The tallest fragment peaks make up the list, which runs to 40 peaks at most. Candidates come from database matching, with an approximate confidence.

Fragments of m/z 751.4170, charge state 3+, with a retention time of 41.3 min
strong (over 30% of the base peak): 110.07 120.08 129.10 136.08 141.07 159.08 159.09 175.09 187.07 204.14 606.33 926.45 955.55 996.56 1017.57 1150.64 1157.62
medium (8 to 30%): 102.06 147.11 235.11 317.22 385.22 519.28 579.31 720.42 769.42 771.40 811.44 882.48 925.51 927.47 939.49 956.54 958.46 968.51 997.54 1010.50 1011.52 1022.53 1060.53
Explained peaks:
* 147.11 = y1 +K
* 204.14 = y2 +G
* 317.22 = y3 +L
* 519.28 = y5 +SD
* 769.42 = y7 +HL
* 385.22 = y7++
* 925.51 = y9 +GV
* 996.56 = y10 +A
* 955.55 = b9
* 1157.62 = b10 +W(+15.99)
* 579.31 = b10++
* 968.51 = b18++
* 129.10 = y1-H2O
* 235.11 = a2
* 110.07 = immonium H
* 120.08 = immonium F
* 159.09 = immonium W
Peptide: DFGVRPLIGW(+15.99)VAGVHLSDLGK
Confidence: weak
Observed mass: 2251.229 Da

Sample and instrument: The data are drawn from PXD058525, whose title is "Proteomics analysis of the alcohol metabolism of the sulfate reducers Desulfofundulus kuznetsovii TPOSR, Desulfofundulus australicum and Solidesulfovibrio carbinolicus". Protein cleavage by trypsin. Mass spectrometer Orbitrap Exploris 480, fragmentation HCD.